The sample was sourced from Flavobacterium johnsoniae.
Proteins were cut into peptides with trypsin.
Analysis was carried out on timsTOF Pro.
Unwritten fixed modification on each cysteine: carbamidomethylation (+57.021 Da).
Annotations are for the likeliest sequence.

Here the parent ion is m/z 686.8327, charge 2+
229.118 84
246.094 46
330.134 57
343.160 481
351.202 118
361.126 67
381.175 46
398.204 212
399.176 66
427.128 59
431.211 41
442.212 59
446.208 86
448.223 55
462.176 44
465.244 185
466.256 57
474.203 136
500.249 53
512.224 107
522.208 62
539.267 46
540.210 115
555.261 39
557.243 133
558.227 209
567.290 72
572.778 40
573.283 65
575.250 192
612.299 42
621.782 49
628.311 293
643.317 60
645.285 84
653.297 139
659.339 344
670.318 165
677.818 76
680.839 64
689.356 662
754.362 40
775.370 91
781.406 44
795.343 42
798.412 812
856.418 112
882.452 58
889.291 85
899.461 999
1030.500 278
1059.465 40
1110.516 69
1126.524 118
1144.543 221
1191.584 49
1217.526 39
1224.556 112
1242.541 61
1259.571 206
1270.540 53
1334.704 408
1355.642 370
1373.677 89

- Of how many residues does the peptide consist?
  12 residues long.

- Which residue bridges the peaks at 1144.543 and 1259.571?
  The distance between the peaks is 115.028, which fits the residue mass of aspartate (D), 115.027.

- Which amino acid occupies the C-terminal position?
  The residue is lysine (K).

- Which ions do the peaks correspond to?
  229.118 [b2]; 343.160 [b3]; 351.202 [y3]; 446.208 [a4]; 448.223 [y4-NH3]; 465.244 [y4]; 474.203 [b4]; 557.243 [b5-H2O]; 558.227 [b5-NH3]; 572.778 [y10(2+)]; 575.250 [b5]; 621.782 [y11-NH3(2+)]; 628.311 [y5]; 670.318 [b6-H2O]; 677.818 [precursor-H2O(2+)]; 798.412 [y7]; 899.461 [y8]; 1030.500 [y9]; 1126.524 [y10-H2O]; 1144.543 [y10]; 1242.541 [y11-NH3]; 1259.571 [y11]

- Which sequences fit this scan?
  LDNMTLGYNFGK - 99%

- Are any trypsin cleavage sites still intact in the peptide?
  None.